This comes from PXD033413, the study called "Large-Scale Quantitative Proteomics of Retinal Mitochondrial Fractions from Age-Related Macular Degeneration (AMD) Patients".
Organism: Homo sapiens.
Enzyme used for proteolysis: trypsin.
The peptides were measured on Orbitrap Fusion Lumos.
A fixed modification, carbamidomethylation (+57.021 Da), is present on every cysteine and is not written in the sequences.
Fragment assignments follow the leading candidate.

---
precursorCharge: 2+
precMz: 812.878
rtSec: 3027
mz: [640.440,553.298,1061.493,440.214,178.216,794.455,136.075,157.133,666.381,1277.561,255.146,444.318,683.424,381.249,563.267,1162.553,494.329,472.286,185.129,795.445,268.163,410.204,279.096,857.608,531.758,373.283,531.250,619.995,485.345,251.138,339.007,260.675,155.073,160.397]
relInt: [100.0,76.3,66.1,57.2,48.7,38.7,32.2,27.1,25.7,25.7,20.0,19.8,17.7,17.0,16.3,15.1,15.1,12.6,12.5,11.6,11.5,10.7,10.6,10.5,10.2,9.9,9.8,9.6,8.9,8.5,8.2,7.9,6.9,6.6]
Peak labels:
mz,ion
563.267,y5
1061.493,y9
531.250,y9²⁺
1277.561,y11 +DT
185.129,b2 +AI
157.133,a2
136.075,imm Y
Best candidate: AIYDTPCIQAESEK
Estimated confidence: 90%
PTMs: only the fixed ones; Theoretical neutral mass: 1623.7450 Da; Explained intensity: 24%; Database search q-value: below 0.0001; Protein: 26S proteasome non-ATPase regulatory subunit 12 (PSMD12, O00232); Residues: 249-262; Species: Homo sapiens